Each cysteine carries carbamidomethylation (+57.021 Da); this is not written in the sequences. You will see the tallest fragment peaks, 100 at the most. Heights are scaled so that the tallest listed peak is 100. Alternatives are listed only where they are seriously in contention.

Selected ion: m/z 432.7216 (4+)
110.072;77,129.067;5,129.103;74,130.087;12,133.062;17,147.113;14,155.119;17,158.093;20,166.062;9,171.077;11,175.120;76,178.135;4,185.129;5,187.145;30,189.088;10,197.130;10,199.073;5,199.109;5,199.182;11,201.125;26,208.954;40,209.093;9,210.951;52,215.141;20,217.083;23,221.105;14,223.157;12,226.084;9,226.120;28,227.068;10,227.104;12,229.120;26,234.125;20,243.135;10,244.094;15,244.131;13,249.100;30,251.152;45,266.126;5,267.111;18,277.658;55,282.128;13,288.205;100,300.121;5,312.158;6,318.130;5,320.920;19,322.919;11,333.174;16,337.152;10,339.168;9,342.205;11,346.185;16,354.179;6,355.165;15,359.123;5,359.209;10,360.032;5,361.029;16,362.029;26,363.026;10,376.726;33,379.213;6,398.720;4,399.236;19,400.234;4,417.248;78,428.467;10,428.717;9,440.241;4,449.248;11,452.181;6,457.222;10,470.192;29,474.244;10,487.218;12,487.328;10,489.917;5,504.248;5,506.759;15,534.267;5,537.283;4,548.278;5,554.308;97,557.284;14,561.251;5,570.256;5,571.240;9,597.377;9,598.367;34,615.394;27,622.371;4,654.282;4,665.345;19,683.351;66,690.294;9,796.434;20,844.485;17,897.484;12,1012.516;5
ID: KDQDKTDTLEHELR (confidence 99%)
PTMs: none; Intensity explained: 55%; Bonds covered: 11 of 13; Organism: Homo sapiens; Precursor neutral mass: 1726.857 Da; Residues the ladder does not order: K1-D2, Q3-D4
Ion assignments:
175.12	y1
288.21	y2
417.25	y3
554.31	y4
277.66	y4^2+
683.35	y5
796.43	y6
398.72	y6^2+
897.48	y7
449.25	y7^2+
1012.52	y8
506.76	y8^2+
557.28	y9^2+
244.13	b2
487.22	b4
158.09	y1-17
399.24	y3-18
537.28	y4-17
665.35	y5-18
333.17	y5-18^2+
440.24	y7-18^2+
548.28	y9-18^2+
226.12	b2-18
227.10	b2-17
354.18	b3-18
355.17	b3-17
470.19	b4-17
428.47	p-17^4+
187.15	int(TL-28)
189.09	int(TD-28)
197.13	int(TL-18)
199.07	int(TD-18)
215.14	int(TL)
217.08	int(TD)
243.14	int(LE)
244.09	int(DQ)
249.10	int(EH-18)
267.11	int(EH)
300.12	int(TDT-18)
318.13	int(TDT)
359.12	int(DQD)
110.07	H immonium
428.72	p-17^4+ 13C

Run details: Organism(s): Homo sapiens. Digestion protease: trypsin. Ions fragmented via HCD.